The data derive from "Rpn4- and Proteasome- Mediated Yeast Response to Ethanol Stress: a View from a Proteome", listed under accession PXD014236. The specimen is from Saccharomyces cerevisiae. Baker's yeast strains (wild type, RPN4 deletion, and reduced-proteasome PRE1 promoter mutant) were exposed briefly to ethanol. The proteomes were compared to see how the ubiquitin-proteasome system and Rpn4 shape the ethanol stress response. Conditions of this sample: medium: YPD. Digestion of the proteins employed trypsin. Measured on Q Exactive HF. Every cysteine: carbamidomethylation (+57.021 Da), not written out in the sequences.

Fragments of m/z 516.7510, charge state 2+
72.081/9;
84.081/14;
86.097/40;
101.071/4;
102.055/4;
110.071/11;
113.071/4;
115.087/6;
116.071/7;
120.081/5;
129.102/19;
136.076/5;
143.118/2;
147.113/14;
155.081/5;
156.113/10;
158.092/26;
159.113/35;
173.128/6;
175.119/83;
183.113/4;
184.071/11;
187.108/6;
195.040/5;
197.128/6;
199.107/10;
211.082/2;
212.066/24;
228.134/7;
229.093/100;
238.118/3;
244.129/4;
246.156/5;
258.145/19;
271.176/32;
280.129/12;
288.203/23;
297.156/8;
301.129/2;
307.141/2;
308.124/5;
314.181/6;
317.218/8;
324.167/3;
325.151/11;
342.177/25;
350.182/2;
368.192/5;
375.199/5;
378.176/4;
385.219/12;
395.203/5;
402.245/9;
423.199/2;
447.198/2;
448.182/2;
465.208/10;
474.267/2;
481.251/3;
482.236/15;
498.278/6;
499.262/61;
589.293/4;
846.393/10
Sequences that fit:
1) SVGAEVDEAR, 0.98
Formula: C41H69N13O18 | Theoretical neutral mass: 1031.4884 Da | Precursor error: -0.9 ppm | Share of listed intensity explained: 25% | Bonds covered: 6 of 9 | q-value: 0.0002 | Source protein: Large ribosomal subunit protein P2B (RPP2B, P02400) | Location: 29-38 | Measured neutral mass: 1031.487 Da | Specificity: one end was not made by the enzyme | Order not shown by the fragments: S1-V2, A4-E5, V6-D7
What each peak is: 72.081: immonium V, 102.055: immonium E, 158.092: y1-17, 159.113: a2, 175.119: y1, 187.108: b2, 228.134: int(VGA), 244.129: b3, 246.156: y2, 297.156: b4-18, 375.199: y3, 589.293: y5, 846.393: y8